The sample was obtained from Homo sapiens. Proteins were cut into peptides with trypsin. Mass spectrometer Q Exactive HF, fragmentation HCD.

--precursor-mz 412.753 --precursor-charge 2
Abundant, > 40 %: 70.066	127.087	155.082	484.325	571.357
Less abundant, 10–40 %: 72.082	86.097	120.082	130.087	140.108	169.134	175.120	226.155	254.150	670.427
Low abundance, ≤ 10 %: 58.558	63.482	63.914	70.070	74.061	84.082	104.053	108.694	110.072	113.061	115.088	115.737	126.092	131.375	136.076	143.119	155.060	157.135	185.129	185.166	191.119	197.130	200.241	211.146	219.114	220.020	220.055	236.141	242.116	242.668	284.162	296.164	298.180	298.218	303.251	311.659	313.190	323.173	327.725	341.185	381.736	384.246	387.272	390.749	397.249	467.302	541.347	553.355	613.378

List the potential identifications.
1) GPVSPLVR	secure, 99%

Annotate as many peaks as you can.
70.07 (Imm-P), 72.08 (Imm-V), 86.10 (Imm-L/I), 127.09 (a2+), 155.08 (b2+), 169.13 (PV-CO internal), 175.12 (y1+), 197.13 (PV internal), 211.15 (PL internal), 226.16 (a3+), 236.14 (b3-H2O+), 242.67 (y4++), 254.15 (b3+), 284.16 (PVS internal), 298.18 (SPL internal), 313.19 (a4+), 323.17 (b4-H2O+), 341.19 (b4+), 384.25 (y7++), 387.27 (y3+), 467.30 (y4-NH3+), 484.33 (y4+), 571.36 (y5+), 670.43 (y6+)

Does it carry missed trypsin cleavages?
Count: 0.

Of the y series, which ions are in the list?
y1, y3, y4, y5, y6 and y7.

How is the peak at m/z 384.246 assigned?
That's y7++ at m/z 384.246, in other words the last 7 residues (PVSPLVR), charge 2+.